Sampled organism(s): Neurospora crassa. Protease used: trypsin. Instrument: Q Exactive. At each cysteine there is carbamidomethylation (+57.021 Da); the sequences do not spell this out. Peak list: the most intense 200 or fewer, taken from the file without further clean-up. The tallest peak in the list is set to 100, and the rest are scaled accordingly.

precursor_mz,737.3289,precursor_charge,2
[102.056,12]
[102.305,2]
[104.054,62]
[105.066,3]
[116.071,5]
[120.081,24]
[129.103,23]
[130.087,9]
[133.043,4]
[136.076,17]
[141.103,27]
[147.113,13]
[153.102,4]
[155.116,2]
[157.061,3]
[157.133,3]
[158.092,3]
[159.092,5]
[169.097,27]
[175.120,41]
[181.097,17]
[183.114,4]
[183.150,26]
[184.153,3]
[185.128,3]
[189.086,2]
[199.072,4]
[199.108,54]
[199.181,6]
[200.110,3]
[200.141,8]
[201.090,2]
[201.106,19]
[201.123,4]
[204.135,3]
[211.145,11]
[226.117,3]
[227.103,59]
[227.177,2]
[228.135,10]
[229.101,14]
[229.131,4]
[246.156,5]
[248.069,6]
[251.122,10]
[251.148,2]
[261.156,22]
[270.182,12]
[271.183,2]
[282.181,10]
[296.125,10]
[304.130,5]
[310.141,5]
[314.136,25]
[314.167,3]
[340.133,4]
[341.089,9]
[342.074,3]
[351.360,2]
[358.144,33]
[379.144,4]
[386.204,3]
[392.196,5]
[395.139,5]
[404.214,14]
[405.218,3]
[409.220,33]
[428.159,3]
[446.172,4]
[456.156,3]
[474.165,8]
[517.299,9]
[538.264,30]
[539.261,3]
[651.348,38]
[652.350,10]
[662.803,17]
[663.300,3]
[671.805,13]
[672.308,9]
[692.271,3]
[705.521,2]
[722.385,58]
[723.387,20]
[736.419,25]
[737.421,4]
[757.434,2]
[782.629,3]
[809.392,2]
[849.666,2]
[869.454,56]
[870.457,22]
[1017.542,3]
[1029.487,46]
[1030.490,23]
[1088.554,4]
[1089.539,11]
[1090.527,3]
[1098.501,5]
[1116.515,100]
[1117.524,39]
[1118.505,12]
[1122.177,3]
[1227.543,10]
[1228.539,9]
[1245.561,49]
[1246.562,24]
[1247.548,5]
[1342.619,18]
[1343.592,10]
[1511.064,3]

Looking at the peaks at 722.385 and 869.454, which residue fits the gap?
The gap equals 147.069 and corresponds to phenylalanine (F), which has a residue mass of 147.068.

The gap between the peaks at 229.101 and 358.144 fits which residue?
The two peaks differ by 129.043; this matches glutamate (E), residue mass 129.043.

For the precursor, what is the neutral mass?
First m/z − 1.00728, then × 2: 1472.643 Da.

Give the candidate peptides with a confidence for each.
MPESCFALEYAR
Est. probability: 99%

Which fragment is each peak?
175.120 (y_1), 246.156 (y_2), 409.220 (y_3), 538.264 (y_4), 651.348 (y_5), 722.385 (y_6), 869.454 (y_7), 1029.487 (y_8), 1116.515 (y_9), 1245.561 (y_10), 1342.619 (y_11), 671.805 (y_11^2+), 229.101 (b_2), 358.144 (b_3), 158.092 (y_1-17), 229.131 (y_2-17), 392.196 (y_3-17), 1098.501 (y_9-18), 1227.543 (y_10-18), 662.803 (y_11-18^2+), 340.133 (b_3-18), 201.106 (a_2), 157.133 (int AL-28), 185.128 (int AL), 199.108 (int PE-28), 227.103 (int PE), 248.069 (int SC), 296.125 (int PES-18), 314.136 (int PES), 379.144 (int CFA), 395.139 (int SCF), 474.165 (int PESC), 692.271 (int PESCFA), 102.056 (imm E), 104.054 (imm M), 120.081 (imm F), 133.043 (imm C(cam)), 136.076 (imm Y), 200.110 (int PE-28 iso1), 652.350 (y_5 iso1), 663.300 (y_11-18^2+ iso1), 672.308 (y_11^2+ iso1), 723.387 (y_6 iso1), 870.457 (y_7 iso1), 1030.490 (y_8 iso1), 1117.524 (y_9 iso1), 1228.539 (y_10-18 iso1), 1246.562 (y_10 iso1)